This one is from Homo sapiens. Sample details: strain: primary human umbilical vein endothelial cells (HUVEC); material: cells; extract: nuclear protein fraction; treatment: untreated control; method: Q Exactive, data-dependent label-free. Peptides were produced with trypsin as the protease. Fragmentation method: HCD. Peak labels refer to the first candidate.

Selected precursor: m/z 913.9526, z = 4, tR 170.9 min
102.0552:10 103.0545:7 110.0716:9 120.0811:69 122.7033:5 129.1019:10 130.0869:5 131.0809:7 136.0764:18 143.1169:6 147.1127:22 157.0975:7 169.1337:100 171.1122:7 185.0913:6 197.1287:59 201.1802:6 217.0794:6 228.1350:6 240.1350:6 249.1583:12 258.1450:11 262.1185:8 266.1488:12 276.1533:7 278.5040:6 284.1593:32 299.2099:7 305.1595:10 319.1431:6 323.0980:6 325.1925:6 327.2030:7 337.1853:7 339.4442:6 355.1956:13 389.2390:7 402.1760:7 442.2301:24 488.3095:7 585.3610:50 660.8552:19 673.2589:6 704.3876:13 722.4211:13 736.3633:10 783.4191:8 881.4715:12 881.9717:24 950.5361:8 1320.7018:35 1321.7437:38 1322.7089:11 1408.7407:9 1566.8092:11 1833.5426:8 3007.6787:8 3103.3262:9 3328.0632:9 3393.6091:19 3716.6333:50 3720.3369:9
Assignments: {"102.0552": "E immonium", "110.0716": "H immonium", "120.0811": "F immonium", "129.1019": "y1-H2O", "130.0869": "y1-NH3", "147.1127": "y1", "228.1350": "int(GLG)", "258.1450": "y2-H2O", "266.1488": "int(PVS-H2O)", "276.1533": "y2", "284.1593": "int(PVS)", "327.2030": "int(GLGV)", "355.1956": "int(PVSA)", "389.2390": "y3", "442.2301": "int(PVSAS)", "488.3095": "y4", "585.3610": "y5", "660.8552": "y12(2+)", "673.2589": "b7-NH3", "704.3876": "y13(2+)", "722.4211": "y6", "783.4191": "y15(2+)", "881.4715": "y17(2+)", "881.9717": "y17(2+) iso1", "950.5361": "y8", "1320.7018": "y12"}
Best match: GAGFN(deam)QNNGAGSENFGLGVVPVSASPSSVEVHPVLEK (0.25) or GAGFNQNN(deam)GAGSENFGLGVVPVSASPSSVEVHPVLEK (0.20) or GAGFNQN(deam)NGAGSENFGLGVVPVSASPSSVEVHPVLEK (0.15) or GAGFNQNNGAGSEN(deam)FGLGVVPVSASPSSVEVHPVLEK (0.15)
Observed mass: 3651.781 Da